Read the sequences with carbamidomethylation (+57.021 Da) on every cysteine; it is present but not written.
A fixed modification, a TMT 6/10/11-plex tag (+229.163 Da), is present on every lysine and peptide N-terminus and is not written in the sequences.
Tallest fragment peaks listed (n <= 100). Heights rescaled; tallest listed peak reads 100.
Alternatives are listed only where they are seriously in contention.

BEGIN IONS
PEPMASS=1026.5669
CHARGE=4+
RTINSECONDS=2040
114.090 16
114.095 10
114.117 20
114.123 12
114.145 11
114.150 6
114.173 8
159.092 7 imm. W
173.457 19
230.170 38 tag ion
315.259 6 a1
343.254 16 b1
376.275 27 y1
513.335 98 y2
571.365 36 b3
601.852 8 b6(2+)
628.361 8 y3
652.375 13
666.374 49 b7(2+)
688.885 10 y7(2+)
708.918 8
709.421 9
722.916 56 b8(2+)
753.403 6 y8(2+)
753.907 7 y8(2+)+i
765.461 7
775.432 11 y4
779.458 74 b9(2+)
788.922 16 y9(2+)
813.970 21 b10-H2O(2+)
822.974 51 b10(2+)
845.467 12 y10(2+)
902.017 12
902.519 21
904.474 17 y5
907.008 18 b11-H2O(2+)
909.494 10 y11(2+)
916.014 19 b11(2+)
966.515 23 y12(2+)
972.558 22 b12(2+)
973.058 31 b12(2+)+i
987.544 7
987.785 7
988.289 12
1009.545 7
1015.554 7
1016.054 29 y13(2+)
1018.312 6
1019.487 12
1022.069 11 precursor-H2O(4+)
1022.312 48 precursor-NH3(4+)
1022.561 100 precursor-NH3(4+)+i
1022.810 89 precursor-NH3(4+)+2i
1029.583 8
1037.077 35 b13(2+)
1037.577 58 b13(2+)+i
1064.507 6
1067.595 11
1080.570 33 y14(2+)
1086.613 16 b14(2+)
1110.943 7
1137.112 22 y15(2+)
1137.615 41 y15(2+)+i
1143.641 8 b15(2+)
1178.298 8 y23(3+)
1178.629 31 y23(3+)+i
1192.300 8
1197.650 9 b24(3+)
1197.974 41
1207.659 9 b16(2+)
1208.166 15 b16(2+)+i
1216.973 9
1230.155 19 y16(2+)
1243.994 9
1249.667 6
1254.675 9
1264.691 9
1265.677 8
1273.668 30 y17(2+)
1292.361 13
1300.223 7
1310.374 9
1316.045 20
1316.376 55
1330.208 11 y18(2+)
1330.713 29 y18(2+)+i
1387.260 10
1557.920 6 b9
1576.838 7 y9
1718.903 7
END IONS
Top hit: ILDKCNELLSWLEVNQLAEKDEFDHK
Reliability: 0.99
Modified residues: only the fixed ones
Molecular formula: C173[13C]16H300N40[15N]4O54S
Calculated monoisotopic mass: 4102.2220 Da
Error: +4.0 ppm
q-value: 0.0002
Species: Homo sapiens
Precursor neutral mass: 4102.238 Da

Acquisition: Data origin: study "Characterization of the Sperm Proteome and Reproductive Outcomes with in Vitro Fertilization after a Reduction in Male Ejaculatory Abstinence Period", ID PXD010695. Sample source (organism): Homo sapiens. Experimental condition: material: sperm from semen; clinical group: normal. The sample was digested using trypsin. Run on Orbitrap Fusion, fragmented with HCD.